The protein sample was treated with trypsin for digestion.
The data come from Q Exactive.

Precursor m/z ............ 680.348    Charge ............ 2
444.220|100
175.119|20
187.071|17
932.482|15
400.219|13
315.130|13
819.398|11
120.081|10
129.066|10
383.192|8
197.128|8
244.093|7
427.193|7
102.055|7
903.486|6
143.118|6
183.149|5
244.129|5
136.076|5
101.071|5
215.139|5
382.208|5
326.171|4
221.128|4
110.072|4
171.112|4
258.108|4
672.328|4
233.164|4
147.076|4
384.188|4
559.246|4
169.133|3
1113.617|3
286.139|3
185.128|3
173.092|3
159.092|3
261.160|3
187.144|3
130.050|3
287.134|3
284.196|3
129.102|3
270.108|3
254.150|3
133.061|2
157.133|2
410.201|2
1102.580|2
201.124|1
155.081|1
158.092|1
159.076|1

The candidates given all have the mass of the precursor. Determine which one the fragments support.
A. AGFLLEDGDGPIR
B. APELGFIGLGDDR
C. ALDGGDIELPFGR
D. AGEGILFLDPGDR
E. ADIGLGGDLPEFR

D fits best. Ion matches (b and y): 2 for A, 1 for B, 2 for C, 11 for D and 2 for E.

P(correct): 0.99
Assigned peaks:
a2: 101.07
Imm-E: 102.06
Imm-F: 120.08
b2: 129.07
int. GI-CO: 143.12
int. PG: 155.08
y1-NH3: 158.09
int. GE-CO: 159.08
int. GI: 171.11
y1: 175.12
int. GE: 187.07
int. LF-CO: 233.16
int. GEG: 244.09
b3: 258.11
int. LF: 261.16
int. DPG: 270.11
int. GIL: 284.20
a4: 287.13
b4: 315.13
int. LDP: 326.17
int. LDPG: 383.19
y7(2+): 410.20
y4-NH3: 427.19
y4: 444.22
y5: 559.25
y6: 672.33
y7: 819.40
y8: 932.48
y10: 1102.58